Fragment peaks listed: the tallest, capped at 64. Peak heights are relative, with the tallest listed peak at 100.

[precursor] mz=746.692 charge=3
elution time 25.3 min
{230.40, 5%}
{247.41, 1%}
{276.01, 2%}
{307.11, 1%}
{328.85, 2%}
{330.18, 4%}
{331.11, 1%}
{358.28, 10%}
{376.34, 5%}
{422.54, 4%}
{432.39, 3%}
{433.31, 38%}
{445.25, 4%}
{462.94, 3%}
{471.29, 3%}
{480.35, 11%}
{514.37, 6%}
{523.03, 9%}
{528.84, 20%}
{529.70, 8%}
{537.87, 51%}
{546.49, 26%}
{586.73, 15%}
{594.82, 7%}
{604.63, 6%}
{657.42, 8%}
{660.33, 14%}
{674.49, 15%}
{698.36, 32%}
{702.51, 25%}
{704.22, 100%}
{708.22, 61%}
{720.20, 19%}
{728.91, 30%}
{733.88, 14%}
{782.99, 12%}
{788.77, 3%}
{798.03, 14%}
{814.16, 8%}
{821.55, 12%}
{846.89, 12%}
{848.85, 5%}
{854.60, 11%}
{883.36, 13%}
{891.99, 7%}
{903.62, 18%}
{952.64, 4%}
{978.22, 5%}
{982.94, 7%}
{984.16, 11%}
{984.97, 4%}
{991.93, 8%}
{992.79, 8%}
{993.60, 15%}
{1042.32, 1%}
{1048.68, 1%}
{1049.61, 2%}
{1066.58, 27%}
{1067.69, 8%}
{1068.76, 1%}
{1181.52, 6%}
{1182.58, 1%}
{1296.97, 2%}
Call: (+229.16)-QSS(+79.97)SSRDDNMFQIGK(+229.16)
Estimated probability: 0.65
Other possibilities: (+229.16)-QSSSS(+79.97)RDDNMFQIGK(+229.16) 0.15; (+229.16)-QSSS(+79.97)SRDDNMFQIGK(+229.16) 0.15; (+229.16)-QS(+79.97)SSSRDDNMFQIGK(+229.16) 0.05
The doubt is over which residue is modified.
Source protein: Activated RNA polymerase II transcriptional coactivator p15 (SUB1, P53999) | Location: 54-68 | Observed mass: 2237.054 Da
Fragment assignments for the leading candidate: b8-H3PO4++ 537.87, y2 433.31, y7 1066.58, y3 546.49, b13++ 903.62, y4 674.49, b8++ 586.73, b12-H3PO4++ 798.03, b10-H3PO4++ 660.33, b11-H3PO4++ 733.88, b14-H3PO4++ 883.36, b11++ 782.99, y5 821.55, b12++ 846.89, b13-H3PO4++ 854.60, b7-H3PO4++ 480.35, b1 358.28, y4-NH3 657.42, y12++ 814.16, y7 M+1 1067.69, b9-H3PO4++ 594.82, y14-H3PO4++ 891.99, b3-H3PO4 514.37, y8 1181.52, y1 376.34, y6 952.64, b2 445.25, a1 330.18, y8 M+1 1182.58

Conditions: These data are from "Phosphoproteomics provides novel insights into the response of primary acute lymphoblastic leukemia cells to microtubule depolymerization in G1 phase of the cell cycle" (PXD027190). The sample was sourced from Homo sapiens. RIPA lysis, FASP trypsin/LysC digestion, TMT10-plex labelling, TiO2 and Fe-NTA phosphopeptide enrichment, basic pH RP fractionation into 18 super-fractions, nanoLC C18, Orbitrap Fusion Lumos SPS-MS3. Experimental condition: strain: ALL-5 primary acute lymphoblastic leukemia cells; material: cells (G1 phase, elutriated); health: acute lymphoblastic leukemia; medium: Iscove's Modified Dulbecco's Medium with supplements; extract: phosphopeptide enriched (TiO2 and Fe-NTA). Proteins were cut into peptides with trypsin. Which instrument? Orbitrap Fusion Lumos. Fragment tolerance: 0.5 m/z.